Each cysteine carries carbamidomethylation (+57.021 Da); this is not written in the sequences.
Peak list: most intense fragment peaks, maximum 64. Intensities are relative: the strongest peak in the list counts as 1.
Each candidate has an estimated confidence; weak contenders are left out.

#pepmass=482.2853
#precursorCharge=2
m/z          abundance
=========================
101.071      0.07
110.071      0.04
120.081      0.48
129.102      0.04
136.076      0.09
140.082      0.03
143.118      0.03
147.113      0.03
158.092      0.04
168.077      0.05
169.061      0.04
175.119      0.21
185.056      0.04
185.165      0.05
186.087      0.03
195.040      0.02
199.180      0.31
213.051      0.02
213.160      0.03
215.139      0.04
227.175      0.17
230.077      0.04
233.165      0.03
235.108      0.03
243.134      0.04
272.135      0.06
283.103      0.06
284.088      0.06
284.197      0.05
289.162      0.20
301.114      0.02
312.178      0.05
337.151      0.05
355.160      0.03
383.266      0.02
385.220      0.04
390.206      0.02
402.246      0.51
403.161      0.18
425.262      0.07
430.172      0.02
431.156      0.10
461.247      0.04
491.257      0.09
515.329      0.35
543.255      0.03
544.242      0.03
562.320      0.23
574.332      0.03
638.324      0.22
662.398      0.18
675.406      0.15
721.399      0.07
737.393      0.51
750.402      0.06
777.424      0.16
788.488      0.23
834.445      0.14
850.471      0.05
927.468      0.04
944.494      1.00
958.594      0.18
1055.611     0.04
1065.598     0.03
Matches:
* IIVFTTNR - secure
Calculated mass: 962.5549 Da; Precursor error: +1.2 ppm; Matched intensity: 34%; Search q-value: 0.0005
Ion assignments: 120.081 [immonium F], 158.092 [y(1)-NH3+], 175.119 [y(1)+], 199.180 [a(2)+], 227.175 [b(2)+], 272.135 [y(2)-NH3+], 289.162 [y(2)+], 390.206 [y(3)+], 491.257 [y(4)+], 638.324 [y(5)+], 675.406 [b(6)+], 737.393 [y(6)+], 850.471 [y(7)+]

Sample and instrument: Sample source (organism): Nicotiana benthamiana. Sample conditions: material: leaf nuclear fractions and isolated Cajal bodies; extract: fluorescence-activated sorted nuclei and particles, crosslink reversed; method: label-free, Orbitrap Exploris 480, top20 HCD; pooled peak list. The peptides result from digestion with trypsin. Fragments with a clear isotope pattern were recalculated as singly charged ions.